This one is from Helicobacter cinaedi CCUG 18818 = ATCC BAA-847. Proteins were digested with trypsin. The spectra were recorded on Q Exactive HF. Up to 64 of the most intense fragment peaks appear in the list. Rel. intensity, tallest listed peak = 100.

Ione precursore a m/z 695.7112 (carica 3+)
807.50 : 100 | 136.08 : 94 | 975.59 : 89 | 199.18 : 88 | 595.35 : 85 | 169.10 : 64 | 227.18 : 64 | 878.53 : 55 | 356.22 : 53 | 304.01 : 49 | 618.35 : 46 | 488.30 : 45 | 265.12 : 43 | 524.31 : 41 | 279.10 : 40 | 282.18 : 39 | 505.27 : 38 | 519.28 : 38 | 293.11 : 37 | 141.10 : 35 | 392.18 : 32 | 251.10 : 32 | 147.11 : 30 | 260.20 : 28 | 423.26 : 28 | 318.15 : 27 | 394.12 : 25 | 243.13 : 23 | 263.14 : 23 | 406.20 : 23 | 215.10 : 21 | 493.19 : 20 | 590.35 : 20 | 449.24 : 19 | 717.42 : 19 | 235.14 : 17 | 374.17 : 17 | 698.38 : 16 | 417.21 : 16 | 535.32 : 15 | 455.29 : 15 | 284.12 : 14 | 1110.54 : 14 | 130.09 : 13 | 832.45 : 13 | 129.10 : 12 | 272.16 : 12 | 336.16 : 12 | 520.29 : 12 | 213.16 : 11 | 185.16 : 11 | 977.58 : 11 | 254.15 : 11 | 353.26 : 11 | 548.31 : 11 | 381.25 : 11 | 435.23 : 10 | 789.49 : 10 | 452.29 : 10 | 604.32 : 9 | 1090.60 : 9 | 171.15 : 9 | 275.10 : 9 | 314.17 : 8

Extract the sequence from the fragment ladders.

Precursor record: m/z 695.7112 | charge 3+ | neutral mass 2084.112 Da.

Reading from the C-terminal end, the y series starts at water plus a proton (19.018):
y1 147.11: +128.09 = K
y2 260.20: +113.09 = L/I
y3 423.26: +163.06 = Y
y4 524.31: +101.05 = T
y5 595.35: +71.04 = A
y7 807.50: +212.15 = tentatively L/I + V, order unknown
y8 878.53: +71.03 = A
y9 975.59: +97.06 = P
MH+ - last y ion: 1109.53 = a gap, not read here

b series, N-terminal end first, starting from the mass of a proton (1.007):
b2 227.18: +226.17 = tentatively L/I + L/I
b3 356.22: +129.04 = E
b4 519.28: +163.06 = Y
b5 618.35: +99.07 = V
b6 717.42: +99.07 = V
b7 832.45: +115.03 = D
b9 1110.54: +278.09 = tentatively D + Y, or F + M, or M + M(+15.99), order unknown

Result: <gap 226.17>EYVVD<gap 278.09>PA<gap 212.15>ATYLK, incomplete where a mass is shown. Leu and Ile weigh the same, so both are written L.

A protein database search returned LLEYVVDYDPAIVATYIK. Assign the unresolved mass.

LL accounts for the 226.17 gap (calc. 226.168).
YD accounts for the 278.09 gap (calc. 278.090).
IV accounts for the 212.15 gap (calc. 212.152).
Whole peptide: calculated 2084.108 Da, measured 2084.112.

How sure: 99%
Annotation:
ion	m/z
y1	147.11
y2	260.20
y3	423.26
y4	524.31
y5	595.35
y7	807.50
y8	878.53
y9	975.59
y9 2+	488.30
b2	227.18
b3	356.22
b4	519.28
b5	618.35
b6	717.42
b7	832.45
b9	1110.54
y1-H2O	129.10
y1-NH3	130.09
y7-H2O	789.49
a2	199.18
a5	590.35
int PA-CO	141.10
int PA	169.10
int IV-CO	185.16
int IV	213.16
int VD	215.10
int YV-CO	235.14
int LE	243.13
int DY-CO	251.10
int VAT-H2O	254.15
int YV	263.14
int TY	265.12
int VAT	272.16
int EY-H2O	275.10
int DY	279.10
int PAI	282.18
int DPA	284.12
int EY	293.11
int VVD	314.17
int ATY-H2O	318.15
int ATY	336.16
int EYV-H2O	374.17
int PAIV	381.25
int EYV	392.18
int DYD	394.12
int LEY	406.20
int VATY	435.23
int ATYI	449.24
int VDYD	493.19
int LEYV	505.27
Y immonium	136.08